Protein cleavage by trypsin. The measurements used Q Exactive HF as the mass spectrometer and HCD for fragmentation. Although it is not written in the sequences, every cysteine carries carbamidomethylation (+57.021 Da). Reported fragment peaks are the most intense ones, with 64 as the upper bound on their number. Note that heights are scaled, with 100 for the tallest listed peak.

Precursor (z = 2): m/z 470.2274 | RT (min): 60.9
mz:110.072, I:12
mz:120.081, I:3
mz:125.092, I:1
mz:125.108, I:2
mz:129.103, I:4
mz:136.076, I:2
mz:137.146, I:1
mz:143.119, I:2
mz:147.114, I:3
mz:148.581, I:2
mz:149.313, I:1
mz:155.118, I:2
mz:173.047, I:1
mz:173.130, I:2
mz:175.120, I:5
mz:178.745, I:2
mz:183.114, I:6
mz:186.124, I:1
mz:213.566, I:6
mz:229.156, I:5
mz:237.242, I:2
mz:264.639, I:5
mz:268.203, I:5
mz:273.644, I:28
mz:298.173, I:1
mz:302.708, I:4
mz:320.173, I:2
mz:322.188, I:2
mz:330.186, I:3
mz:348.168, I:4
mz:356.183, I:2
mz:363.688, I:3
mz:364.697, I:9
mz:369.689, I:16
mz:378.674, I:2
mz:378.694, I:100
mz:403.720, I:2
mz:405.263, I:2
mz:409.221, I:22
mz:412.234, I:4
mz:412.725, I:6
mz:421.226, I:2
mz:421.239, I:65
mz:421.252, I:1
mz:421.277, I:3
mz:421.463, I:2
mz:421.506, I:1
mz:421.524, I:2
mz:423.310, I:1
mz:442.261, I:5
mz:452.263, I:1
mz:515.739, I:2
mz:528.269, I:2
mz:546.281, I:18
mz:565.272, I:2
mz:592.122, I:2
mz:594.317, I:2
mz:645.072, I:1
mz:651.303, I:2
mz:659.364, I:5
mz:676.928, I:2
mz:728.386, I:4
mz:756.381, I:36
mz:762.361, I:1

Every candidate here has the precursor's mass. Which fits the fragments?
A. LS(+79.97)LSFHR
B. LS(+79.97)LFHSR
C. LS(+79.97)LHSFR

C (LS(+79.97)LHSFR).

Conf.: near certain, 99%
Ion assignments: 175.12 -> y1, 322.19 -> y2, 409.22 -> y3, 546.28 -> y4, 273.64 -> y4²⁺, 659.36 -> y5, 330.19 -> y5²⁺, 528.27 -> y4-H2O, 264.64 -> y4-H2O²⁺, 728.39 -> y6-H3PO4, 364.70 -> y6-H3PO4²⁺, 183.11 -> b2-H3PO4, 421.24 -> precursor-H3PO4²⁺, 110.07 -> imm H, 120.08 -> imm F